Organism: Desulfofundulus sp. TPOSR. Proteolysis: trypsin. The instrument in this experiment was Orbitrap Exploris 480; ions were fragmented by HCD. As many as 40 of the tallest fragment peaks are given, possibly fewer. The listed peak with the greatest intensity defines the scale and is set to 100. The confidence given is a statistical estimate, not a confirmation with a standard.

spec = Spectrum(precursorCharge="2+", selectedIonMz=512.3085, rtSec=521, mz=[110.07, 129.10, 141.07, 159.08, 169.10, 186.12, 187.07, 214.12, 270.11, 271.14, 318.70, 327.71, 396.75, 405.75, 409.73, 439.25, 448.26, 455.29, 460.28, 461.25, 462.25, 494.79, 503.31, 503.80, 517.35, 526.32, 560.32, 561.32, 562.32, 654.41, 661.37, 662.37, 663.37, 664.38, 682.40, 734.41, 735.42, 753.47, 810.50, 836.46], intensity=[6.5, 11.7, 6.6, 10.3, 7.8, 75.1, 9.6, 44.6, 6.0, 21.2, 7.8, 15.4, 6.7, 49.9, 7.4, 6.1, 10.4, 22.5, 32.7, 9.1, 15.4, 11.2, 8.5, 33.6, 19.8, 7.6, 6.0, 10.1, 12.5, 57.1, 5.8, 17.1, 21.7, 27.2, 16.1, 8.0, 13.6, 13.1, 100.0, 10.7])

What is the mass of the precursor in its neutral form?
The m/z less the proton mass (1.00728), all multiplied by 2, is 1022.602 Da.

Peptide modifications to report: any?
No modifications to list.

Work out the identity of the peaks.
517.35  y4
654.41  y5 +H
327.71  y5 2+
753.47  y6 +V
810.50  y7 +G
405.75  y7 2+
455.29  y8 2+ +V
214.12  b2 +NV
271.14  b3 +G
439.25  b8 2+
129.10  y1-H2O
318.70  y5-H2O 2+
396.75  y7-H2O 2+
186.12  a2
503.80  p-NH3 2+
110.07  imm(H)

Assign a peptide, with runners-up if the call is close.
NVGVHTLRK - 99%

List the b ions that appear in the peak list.
b2, b3 and b8.

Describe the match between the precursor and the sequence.
The calculated value is m/z 512.3065, and the resulting error is +3.8 ppm.